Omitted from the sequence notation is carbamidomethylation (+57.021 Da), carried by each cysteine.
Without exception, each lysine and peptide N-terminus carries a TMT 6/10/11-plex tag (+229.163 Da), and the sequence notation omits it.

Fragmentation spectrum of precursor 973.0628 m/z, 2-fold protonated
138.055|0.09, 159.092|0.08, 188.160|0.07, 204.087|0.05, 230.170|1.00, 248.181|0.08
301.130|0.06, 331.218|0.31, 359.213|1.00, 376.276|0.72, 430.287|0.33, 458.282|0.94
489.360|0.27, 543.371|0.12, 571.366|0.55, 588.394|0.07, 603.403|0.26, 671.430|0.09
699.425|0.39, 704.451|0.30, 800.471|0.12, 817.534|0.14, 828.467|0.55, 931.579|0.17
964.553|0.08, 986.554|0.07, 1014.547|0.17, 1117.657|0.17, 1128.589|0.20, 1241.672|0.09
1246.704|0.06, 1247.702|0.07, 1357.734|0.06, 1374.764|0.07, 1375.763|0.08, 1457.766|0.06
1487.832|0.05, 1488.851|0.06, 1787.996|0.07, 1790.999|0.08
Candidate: EVIQEWNLTNIK
Confidence: 99%
Mods: only the fixed ones
Error: +1.3 ppm
Explained intensity: 93%
Bonds covered: 11 of 11
Species: Homo sapiens
Precursor neutral mass: 1944.111 Da
Order not shown by the fragments: none
Peak labels:
138.055|0.09 unassigned, 159.092|0.08 imm. W, 188.160|0.07 unassigned, 204.087|0.05 unassigned, 230.170|1.00 cleaved tag, 248.181|0.08 unassigned
301.130|0.06 int(WN), 331.218|0.31 a1, 359.213|1.00 b1, 376.276|0.72 y1, 430.287|0.33 a2, 458.282|0.94 b2
489.360|0.27 y2, 543.371|0.12 a3, 571.366|0.55 b3, 588.394|0.07 unassigned, 603.403|0.26 y3, 671.430|0.09 a4
699.425|0.39 b4, 704.451|0.30 y4, 800.471|0.12 a5, 817.534|0.14 y5, 828.467|0.55 b5, 931.579|0.17 y6
964.553|0.08 p-NH3++, 986.554|0.07 a6, 1014.547|0.17 b6, 1117.657|0.17 y7, 1128.589|0.20 b7, 1241.672|0.09 b8
1246.704|0.06 y8, 1247.702|0.07 y8 M+1, 1357.734|0.06 y9-NH3, 1374.764|0.07 y9, 1375.763|0.08 y9 M+1, 1457.766|0.06 unassigned
1487.832|0.05 y10, 1488.851|0.06 unassigned, 1787.996|0.07 unassigned, 1790.999|0.08 unassigned

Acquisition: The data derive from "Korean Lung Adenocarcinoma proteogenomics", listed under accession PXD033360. The sample was prepared from Homo sapiens. Recorded for this sample: material: lung tissue; clinical group: never-smoker lung adenocarcinoma without EGFR or ALK alteration; extract: tryptic peptides, high-pH reversed-phase fraction, global proteome; fraction: 2. enzyme=trypsin. The fragmentation method was HCD, and the measurements were made on Q Exactive.